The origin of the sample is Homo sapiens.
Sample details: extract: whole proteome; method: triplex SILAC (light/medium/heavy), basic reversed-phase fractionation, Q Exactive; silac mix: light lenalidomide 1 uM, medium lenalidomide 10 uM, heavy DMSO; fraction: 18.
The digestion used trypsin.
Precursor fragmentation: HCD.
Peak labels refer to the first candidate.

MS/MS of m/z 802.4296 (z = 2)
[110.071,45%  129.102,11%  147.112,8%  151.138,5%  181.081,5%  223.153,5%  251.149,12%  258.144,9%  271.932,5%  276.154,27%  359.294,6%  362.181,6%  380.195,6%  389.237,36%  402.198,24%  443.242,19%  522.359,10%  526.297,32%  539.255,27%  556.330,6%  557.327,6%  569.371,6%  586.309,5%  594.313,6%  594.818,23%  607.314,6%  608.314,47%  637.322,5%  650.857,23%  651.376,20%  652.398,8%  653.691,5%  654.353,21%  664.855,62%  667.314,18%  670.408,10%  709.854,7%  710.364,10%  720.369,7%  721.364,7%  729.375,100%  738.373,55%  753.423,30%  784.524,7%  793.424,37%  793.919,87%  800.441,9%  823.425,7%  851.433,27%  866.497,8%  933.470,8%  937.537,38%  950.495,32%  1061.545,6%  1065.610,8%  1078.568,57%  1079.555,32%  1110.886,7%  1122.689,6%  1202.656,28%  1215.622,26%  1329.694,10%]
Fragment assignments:
147.112: y1
276.154: y2
389.237: y3
526.297: y4
654.353: y5
753.423: y6
866.497: y7
937.537: y8
1065.610: y9
1202.656: y10
738.373: y13++
402.198: b4
539.255: b5
667.314: b6
851.433: b8
950.495: b9
1078.568: b10
1215.622: b11
608.314: b11++
664.855: b12++
729.375: b13++
129.102: y1-H2O
258.144: y2-H2O
637.322: y5-NH3
933.470: b9-NH3
1061.545: b10-NH3
720.369: b13-H2O++
793.424: precursor-H2O++
793.919: precursor-NH3++
223.153: int. HL-CO
251.149: int. HL
110.071: Imm-H
First choice: KGSEHQAIVQHLEK (confidence 0.99)
Mods: none; Chemical formula: C69H114N22O22; Backbone bonds with an ion: 11 of 13; Source protein: Protein RRP5 homolog (PDCD11, Q14690); Residues the ladder does not order: G2-E4